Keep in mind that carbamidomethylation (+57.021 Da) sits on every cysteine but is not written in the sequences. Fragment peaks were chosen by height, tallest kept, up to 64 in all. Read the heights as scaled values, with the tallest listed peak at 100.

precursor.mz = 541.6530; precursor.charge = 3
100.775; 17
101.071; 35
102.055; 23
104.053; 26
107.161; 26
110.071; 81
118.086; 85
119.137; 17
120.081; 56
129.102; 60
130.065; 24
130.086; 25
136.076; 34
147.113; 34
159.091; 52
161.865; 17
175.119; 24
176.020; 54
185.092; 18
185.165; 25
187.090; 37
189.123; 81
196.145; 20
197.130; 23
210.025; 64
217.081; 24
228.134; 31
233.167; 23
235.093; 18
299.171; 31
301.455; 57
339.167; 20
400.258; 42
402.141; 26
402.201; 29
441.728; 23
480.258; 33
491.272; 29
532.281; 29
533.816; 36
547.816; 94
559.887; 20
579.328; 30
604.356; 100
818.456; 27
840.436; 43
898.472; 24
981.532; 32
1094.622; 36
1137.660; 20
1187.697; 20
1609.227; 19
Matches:
1) KKPAGPSVSELIVQAV (high)
Molecular formula: C73H127N19O22
Error: -1.9 ppm
Cleavages seen: 6 of 15
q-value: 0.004
Specificity: one end was not made by the enzyme
Ion assignments: Imm-Q (101.071), Imm-E (102.055), y_1 (118.086), b_2 2+ (129.102), y_2 (189.123), y_3-H2O (299.171), b_10 2+ (491.272), b_11 2+ (547.816), b_12 2+ (604.356), b_10 (981.532), b_11 (1094.622)

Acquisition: Sample from Sus scrofa domesticus. Cleaved with trypsin. Mass spectrometer: Q Exactive HF. Fragmentation method: HCD.